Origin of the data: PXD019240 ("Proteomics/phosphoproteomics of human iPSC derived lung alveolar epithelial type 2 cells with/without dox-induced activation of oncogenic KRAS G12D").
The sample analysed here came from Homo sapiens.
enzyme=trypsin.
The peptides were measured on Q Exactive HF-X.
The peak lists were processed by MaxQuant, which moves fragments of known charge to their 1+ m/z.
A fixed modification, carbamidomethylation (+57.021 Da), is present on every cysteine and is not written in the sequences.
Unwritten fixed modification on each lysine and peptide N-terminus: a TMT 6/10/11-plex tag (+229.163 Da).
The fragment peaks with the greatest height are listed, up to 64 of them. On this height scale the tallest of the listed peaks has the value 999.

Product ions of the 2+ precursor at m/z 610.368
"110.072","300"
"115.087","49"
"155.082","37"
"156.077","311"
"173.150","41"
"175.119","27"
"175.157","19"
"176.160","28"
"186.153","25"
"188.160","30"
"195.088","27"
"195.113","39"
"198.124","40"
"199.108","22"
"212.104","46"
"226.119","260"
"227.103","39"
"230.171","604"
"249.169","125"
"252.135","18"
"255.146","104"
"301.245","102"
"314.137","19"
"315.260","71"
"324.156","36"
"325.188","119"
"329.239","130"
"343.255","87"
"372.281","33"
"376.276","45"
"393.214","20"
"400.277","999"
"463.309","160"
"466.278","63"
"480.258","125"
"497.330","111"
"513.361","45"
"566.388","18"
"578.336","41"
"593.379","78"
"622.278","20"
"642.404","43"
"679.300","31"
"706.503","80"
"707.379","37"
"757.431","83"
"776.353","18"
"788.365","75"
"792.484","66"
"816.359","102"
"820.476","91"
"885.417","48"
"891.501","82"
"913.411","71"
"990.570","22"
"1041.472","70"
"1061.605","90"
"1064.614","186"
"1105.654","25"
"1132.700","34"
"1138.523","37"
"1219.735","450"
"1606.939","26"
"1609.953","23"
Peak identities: 463.309: y2, 578.336: y3, 707.379: y4, 891.501: y6, 329.239: b1, 400.277: b2, 513.361: b3, 642.404: b4, 757.431: b5, 301.245: a1, 372.281: a2, 1219.735: prec, 230.171: whole tag
Ranking: {"VALEDKS": 0.90}
Chemical formula: C48[13C]8H96N10[15N]2O17
Theoretical neutral mass: 1218.7225 Da
Explained intensity: 45%
Bonds covered: 5 of 6
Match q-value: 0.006
Source protein: Probable ATP-dependent RNA helicase DDX52 (DDX52, Q9Y2R4)
Location: 593-599
Taxon: Homo sapiens
Stretches of unproven order: K6-S7